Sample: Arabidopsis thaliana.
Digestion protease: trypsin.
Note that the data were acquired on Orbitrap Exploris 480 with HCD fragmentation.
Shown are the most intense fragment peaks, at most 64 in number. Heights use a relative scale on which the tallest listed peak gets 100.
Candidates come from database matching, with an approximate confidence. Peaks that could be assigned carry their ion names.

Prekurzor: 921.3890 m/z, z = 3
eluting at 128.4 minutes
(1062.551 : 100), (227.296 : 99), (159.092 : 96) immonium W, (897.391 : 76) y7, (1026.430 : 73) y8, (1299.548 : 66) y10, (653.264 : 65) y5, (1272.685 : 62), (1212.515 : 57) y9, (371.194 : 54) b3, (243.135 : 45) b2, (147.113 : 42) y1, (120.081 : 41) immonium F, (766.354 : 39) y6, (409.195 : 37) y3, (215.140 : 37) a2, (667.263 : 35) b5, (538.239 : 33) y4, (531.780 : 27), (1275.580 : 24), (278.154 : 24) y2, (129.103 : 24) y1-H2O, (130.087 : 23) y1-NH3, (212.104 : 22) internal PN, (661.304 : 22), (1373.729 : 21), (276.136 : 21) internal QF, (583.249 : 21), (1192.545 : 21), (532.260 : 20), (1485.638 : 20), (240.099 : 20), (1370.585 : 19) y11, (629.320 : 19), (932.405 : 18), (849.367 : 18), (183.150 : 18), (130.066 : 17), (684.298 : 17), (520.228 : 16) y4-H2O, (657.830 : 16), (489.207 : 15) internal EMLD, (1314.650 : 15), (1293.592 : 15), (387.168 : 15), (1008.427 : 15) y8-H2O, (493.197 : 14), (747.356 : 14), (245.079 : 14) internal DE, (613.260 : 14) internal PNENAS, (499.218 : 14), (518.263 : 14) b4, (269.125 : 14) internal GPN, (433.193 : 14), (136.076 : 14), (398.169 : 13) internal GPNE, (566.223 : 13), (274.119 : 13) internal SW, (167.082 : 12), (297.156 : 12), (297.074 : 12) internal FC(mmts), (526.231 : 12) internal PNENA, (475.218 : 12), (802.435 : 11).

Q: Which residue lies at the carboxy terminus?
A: The residue is lysine (K).

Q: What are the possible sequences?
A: {"IEQFC(mmts)ITGPNENASWEMLDEMMK": 0.99}

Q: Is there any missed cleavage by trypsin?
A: Zero.